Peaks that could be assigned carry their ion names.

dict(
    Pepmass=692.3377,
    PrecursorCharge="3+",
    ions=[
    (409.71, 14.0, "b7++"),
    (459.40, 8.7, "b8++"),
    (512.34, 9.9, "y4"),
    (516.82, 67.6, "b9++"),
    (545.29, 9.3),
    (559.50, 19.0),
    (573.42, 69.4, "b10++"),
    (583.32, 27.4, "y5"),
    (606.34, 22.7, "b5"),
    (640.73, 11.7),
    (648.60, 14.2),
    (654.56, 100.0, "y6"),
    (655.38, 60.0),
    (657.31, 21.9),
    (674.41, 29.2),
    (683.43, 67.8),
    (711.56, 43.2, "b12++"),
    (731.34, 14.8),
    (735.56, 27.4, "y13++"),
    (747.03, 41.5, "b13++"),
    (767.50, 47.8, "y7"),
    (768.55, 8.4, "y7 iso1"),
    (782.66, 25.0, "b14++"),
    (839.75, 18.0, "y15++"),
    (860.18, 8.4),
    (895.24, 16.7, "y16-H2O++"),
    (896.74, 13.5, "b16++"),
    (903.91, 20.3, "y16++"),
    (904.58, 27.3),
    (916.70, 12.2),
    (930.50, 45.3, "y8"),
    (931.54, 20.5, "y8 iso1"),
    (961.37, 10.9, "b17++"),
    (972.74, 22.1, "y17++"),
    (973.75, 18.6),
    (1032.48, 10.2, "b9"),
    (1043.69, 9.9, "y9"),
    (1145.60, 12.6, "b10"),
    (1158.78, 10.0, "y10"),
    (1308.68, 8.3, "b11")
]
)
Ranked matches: {"MHEAHPDVDIYIAALDEK[Label:13C(6)15N(2)]": "99%"}
Modifications: a heavy SILAC label on K18
Elemental formula: C85[13C]6H139N21[15N]2O30S
Mass error: -0.4 ppm
Intensity explained: 70%
Bonds covered: 14 of 17
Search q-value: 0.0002
Measured neutral mass: 2073.991 Da

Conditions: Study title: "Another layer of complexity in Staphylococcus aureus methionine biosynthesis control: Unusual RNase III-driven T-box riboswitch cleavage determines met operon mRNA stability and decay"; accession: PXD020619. This one is from Staphylococcus aureus subsp. aureus str. Newman. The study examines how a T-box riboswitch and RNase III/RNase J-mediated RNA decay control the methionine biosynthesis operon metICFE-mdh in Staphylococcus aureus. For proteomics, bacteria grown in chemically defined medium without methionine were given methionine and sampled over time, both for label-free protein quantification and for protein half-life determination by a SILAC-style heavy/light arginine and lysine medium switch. Sample conditions: strain: Newman; material: cells; medium: chemically defined medium without methionine; treatment: methionine addition after methionine deprivation; dose: 10 mM methionine. Proteins were subjected to digestion with trypsin. Expect fragment mass errors of up to 0.5 m/z.